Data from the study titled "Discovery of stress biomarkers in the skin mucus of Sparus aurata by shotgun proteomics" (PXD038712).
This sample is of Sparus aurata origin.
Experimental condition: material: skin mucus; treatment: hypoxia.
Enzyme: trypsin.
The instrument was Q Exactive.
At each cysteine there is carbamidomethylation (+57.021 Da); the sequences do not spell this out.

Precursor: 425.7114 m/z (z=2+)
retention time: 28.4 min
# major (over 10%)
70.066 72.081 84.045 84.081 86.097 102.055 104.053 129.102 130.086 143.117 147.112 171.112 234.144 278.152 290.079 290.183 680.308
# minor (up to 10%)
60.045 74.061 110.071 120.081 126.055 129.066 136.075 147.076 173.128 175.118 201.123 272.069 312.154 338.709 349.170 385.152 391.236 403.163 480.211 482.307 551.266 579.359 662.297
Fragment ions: {"y1": 147.112, "y2": 278.152, "y3": 391.236, "y4": 551.266, "y5": 680.308, "b2": 171.112, "y1-18": 129.102, "y1-17": 130.086, "y5-18": 662.297, "a2": 143.117, "int(EC-18)": 272.069, "int(EC)": 290.079, "int(ECI-18)": 385.152, "int(ECI)": 403.163, "immonium V": 72.081, "immonium E-18": 84.045, "immonium K-17": 84.081, "immonium L/I": 86.097, "immonium E": 102.055, "immonium M": 104.053}
Candidate sequences:
  AVECIMK 99%
Bond coverage: 5 of 6
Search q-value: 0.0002
Order not shown by the fragments: A1-V2